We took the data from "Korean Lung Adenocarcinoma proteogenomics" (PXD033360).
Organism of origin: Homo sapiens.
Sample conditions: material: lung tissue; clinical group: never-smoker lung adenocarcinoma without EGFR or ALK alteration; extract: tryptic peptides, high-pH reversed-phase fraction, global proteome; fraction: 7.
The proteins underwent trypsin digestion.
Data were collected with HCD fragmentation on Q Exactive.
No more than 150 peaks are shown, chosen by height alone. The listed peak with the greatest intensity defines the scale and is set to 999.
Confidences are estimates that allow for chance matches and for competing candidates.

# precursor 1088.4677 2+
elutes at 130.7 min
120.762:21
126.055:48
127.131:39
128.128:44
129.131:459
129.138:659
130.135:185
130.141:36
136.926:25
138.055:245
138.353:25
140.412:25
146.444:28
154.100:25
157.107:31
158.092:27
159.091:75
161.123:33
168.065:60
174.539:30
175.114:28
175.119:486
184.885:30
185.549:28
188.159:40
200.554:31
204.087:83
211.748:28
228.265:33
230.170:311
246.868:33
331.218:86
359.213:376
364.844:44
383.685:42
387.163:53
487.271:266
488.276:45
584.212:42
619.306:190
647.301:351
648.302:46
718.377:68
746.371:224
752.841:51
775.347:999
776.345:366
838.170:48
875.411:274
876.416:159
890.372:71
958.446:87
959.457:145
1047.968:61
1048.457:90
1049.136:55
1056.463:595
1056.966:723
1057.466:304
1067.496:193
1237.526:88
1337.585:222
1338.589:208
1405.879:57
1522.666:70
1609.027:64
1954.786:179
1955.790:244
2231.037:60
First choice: (tmt)-EQC(cam)VEM(ox)YTDGQWNDR
Reliability: almost certain
Close rivals: n/a
PTMs: a TMT 6/10/11-plex tag on the N-terminus, carbamidomethylation on C3 and oxidation on M6
Calculated mass: 2174.9200 Da
Intensity explained: 78%
Bond coverage: 8 of 14
Order taken from the database: M6-T8, G10-D14
Identified fragments: reporter 127.131, reporter 128.128, reporter 129.131, reporter 129.138, reporter 130.135, reporter 130.141, y1-H2O 157.107, y1-NH3 158.092, imm. W 159.091, y1 175.119, whole tag 230.170, a1 331.218, b1 359.213, y3-NH3 387.163, b2 487.271, b2 iso1 488.276, a3 619.306, b3 647.301, b3 iso1 648.302, a4 718.377, b4 746.371, y6 775.347, y6 iso1 776.345, b5 875.411, b5 iso1 876.416, y7 890.372, b6-CH4SO 958.446, precursor-CH4SO++ 1056.463, precursor-CH4SO++ iso1 1056.966, precursor-CH4SO++ iso2 1057.466, y10-CH4SO 1237.526, b9-CH4SO 1337.585, b9-CH4SO iso1 1338.589, b11-CH4SO 1522.666